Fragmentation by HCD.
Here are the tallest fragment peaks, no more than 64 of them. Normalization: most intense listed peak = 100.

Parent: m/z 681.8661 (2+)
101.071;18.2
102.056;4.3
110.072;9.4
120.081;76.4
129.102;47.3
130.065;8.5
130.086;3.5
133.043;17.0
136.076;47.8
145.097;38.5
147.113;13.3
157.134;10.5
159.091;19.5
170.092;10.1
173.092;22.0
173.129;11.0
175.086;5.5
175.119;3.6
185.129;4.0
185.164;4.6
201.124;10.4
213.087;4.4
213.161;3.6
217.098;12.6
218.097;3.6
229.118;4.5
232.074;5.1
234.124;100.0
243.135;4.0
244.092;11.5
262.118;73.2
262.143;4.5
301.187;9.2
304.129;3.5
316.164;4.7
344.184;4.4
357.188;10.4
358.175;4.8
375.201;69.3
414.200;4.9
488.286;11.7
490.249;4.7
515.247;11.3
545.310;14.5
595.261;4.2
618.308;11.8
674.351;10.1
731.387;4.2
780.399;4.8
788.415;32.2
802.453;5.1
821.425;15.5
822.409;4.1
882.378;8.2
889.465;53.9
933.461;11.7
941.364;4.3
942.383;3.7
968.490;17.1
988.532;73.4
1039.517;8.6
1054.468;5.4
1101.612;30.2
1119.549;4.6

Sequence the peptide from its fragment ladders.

The precursor ion (m/z 681.8661, charge 2+) has a neutral mass of 1361.718 Da.

Reading the y ions from the C-terminus, with water plus a proton (19.018) as the start:
y1 147.113: +128.095 = K
y2 262.143: +115.030 = D
y4 490.249: +228.106 = maybe D + L/I, or E + V, or M + P; order not shown
y5 618.308: +128.059 = Q
y6 731.387: +113.079 = L/I
y7 788.415: +57.028 = G
y8 889.465: +101.050 = T
y9 988.532: +99.067 = V
Whole peptide (MH+) minus the last y ion: 374.19 = a gap (residues unknown)

We read the b series from the N-terminus, starting from a proton (1.007):
b2 262.118: +261.111 = maybe F + N; order not shown
b3 375.201: +113.083 = L/I

That gives (261.111 Da)LVTGLQ(228.106 Da)DK; these steps do not settle the rest. Each L may be isoleucine.

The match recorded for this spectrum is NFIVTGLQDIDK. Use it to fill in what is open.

The gap of 261.111 is NF, calculated 261.111.
The gap of 228.106 is DI, calculated 228.111.
Calculated mass 1361.719 Da; observed 1361.718 Da.

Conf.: almost certain
Peak annotations: 147.113 y1 +K; 262.143 y2 +D; 490.249 y4 +DI; 618.308 y5 +Q; 731.387 y6 +L; 788.415 y7 +G; 889.465 y8 +T; 988.532 y9 +V; 262.118 b2 +NF; 375.201 b3 +I; 129.102 y1-H2O; 130.086 y1-NH3; 357.188 b3-H2O; 358.175 b3-NH3; 234.124 a2; 173.129 int VT-CO; 185.164 int IV-CO; 201.124 int VT; 213.161 int IV; 229.118 int DI; 244.092 int QD; 414.200 int GLQD; 101.071 imm Q; 120.081 imm F